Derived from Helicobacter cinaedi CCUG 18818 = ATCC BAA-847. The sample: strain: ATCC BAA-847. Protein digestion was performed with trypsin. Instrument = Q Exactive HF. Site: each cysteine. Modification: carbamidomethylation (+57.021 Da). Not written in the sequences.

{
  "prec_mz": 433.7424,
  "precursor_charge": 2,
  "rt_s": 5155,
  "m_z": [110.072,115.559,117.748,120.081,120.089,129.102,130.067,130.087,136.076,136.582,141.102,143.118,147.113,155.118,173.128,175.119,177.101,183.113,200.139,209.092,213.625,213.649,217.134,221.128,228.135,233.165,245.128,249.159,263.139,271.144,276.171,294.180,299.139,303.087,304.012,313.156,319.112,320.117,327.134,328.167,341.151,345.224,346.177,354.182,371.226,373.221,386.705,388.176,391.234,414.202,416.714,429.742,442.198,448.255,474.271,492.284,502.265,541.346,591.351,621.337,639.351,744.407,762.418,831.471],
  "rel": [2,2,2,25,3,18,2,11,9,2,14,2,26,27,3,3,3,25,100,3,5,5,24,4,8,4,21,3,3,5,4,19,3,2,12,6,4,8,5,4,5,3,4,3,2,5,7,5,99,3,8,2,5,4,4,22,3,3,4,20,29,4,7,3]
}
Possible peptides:
  NIFTPFK: secure
Error: +0.5 ppm; Share of listed intensity explained: 65%
Marked peaks: 147.113: y1 +K, 294.180: y2 +F, 391.234: y3 +P, 492.284: y4 +T, 639.351: y5 +F, 228.135: b2 +NI, 129.102: y1-H2O, 130.087: y1-NH3, 276.171: y2-H2O, 373.221: y3-H2O, 474.271: y4-H2O, 621.337: y5-H2O, 200.139: a2, 217.134: internal PF-CO, 245.128: internal PF, 328.167: internal FTP-H2O, 346.177: internal FTP, 120.081: F immonium